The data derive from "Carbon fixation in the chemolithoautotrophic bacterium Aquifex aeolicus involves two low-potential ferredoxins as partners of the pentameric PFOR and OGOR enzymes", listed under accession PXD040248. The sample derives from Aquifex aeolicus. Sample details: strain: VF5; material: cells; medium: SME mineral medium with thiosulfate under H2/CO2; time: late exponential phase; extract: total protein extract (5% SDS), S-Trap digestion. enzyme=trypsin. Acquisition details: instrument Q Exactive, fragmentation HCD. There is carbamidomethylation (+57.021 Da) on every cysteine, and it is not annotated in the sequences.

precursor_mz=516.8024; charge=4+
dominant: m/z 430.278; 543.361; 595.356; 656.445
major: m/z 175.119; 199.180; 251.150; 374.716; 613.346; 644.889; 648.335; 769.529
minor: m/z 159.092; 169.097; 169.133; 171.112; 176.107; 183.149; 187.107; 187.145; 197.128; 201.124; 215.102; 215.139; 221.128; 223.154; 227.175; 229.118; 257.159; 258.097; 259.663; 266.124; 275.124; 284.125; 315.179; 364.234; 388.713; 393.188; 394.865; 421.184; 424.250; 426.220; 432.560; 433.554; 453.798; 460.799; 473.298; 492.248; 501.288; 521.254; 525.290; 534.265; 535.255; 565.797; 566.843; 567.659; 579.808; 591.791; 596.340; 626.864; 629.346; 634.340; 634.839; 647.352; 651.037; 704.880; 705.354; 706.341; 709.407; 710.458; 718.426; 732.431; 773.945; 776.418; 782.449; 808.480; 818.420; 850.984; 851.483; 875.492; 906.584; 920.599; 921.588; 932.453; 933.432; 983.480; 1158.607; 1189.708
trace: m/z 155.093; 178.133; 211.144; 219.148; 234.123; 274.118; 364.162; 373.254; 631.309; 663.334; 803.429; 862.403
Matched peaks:
| m/z | ion |
|---|---|
| 175.12 | y1 +R |
| 373.25 | y3 +VV |
| 430.28 | y4 +G |
| 543.36 | y5 +I |
| 656.45 | y6 +L |
| 769.53 | y7 +L |
| 906.58 | y8 +H |
| 453.80 | y8^2+ |
| 566.84 | y10^2+ +PE |
| 1189.71 | y11 +G |
| 595.36 | y11^2+ |
| 644.89 | y12^2+ +V |
| 718.43 | y13^2+ +F |
| 782.45 | y14^2+ +Q |
| 850.98 | y15^2+ +H |
| 567.66 | y15^3+ |
| 613.35 | y16^3+ +H |
| 651.04 | y17^3+ +L |
| 227.18 | b2 +IL |
| 364.23 | b3 +H |
| 501.29 | b4 +H |
| 251.15 | b4^2+ |
| 629.35 | b5 +Q |
| 315.18 | b5^2+ |
| 776.42 | b6 +F |
| 388.71 | b6^2+ |
| 875.49 | b7 +V |
| 1158.61 | b10 +GPE |
| 579.81 | b10^2+ |
| 648.34 | b11^2+ +H |
| 432.56 | b11^3+ |
| 704.88 | b12^2+ +L |
| 257.16 | y2-NH3 |
| 773.95 | y14-NH3^2+ |
| 199.18 | a2 |
| 473.30 | a4 |
| 171.11 | internal IG |
| 266.12 | internal HQ |
| 275.12 | internal HH |
| 284.13 | internal GPE |
| 364.16 | internal PEH |
| 421.18 | internal GPEH |
| 851.48 | y15^2+ iso1 |
Best candidate: ILHHQFVGPEHLLIGVVR, 99%
Modified residues: none; Elemental formula: C97H154N28O22; Precursor error: +0.6 ppm; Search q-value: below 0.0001; Protein's organism: Aquifex aeolicus; Measured neutral mass: 2063.180 Da; Residues whose order the peaks leave open: P9-E10